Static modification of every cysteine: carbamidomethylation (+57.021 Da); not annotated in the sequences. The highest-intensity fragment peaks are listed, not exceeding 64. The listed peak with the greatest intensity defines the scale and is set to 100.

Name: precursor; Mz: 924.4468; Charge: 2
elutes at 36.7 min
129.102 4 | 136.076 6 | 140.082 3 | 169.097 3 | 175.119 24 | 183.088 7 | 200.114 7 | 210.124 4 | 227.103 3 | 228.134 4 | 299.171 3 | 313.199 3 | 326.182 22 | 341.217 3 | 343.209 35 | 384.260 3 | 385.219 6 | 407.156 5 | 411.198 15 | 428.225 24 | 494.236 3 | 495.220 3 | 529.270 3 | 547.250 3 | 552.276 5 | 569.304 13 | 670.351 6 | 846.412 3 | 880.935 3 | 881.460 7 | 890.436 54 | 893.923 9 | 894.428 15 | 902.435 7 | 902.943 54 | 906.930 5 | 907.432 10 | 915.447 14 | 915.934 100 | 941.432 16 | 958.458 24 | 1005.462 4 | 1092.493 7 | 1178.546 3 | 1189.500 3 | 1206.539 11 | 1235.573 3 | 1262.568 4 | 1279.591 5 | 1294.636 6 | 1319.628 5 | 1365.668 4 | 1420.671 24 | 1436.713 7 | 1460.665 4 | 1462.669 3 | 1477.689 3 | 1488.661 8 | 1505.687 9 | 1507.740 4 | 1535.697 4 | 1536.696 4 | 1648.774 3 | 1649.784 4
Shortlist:
1. [Carbamyl]-RIDTLNSDGYTPEPAR (99%)
Matched intensity: 71%; Order taken from the database: G9-Y10, P12-E13, P14-A15
Ion assignments: 915.934 [p-NH3++], 890.436 [y8], 343.209 [y3], 175.119 [y1], 1420.671 [y13], 958.458 [b8], 428.225 [b3], 326.182 [y3-NH3], 941.432 [b8-NH3], 411.198 [b3-NH3], 915.447 [p-H2O++], 569.304 [y5], 1206.539 [y11], 1505.687 [b13], 1488.661 [b13-NH3], 200.114 [b1], 1092.493 [y10], 136.076 [immonium Y], 670.351 [y6], 552.276 [y5-NH3], 1319.628 [y12], 1279.591 [b11], 1536.696 [y14 isotope], 1005.462 [y9], 1535.697 [y14], 228.134 [internal-LN], 1262.568 [b11-NH3], 1649.784 [y15 isotope], 1648.774 [y15], 169.097 [internal-PA], 227.103 [internal-PE], 529.270 [b4], 1477.689 [a13], 1178.546 [b10], 313.199 [b2]

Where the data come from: The origin of the sample is Homo sapiens. Sample conditions: clinical group: histologically normal; time: adult; material: natural killer cells; extract: basic reversed-phase peptide fractionation; method: basic reversed-phase fractionation, LTQ Orbitrap Elite; fraction: 21. The protease used was trypsin. Ion dissociation was performed by HCD.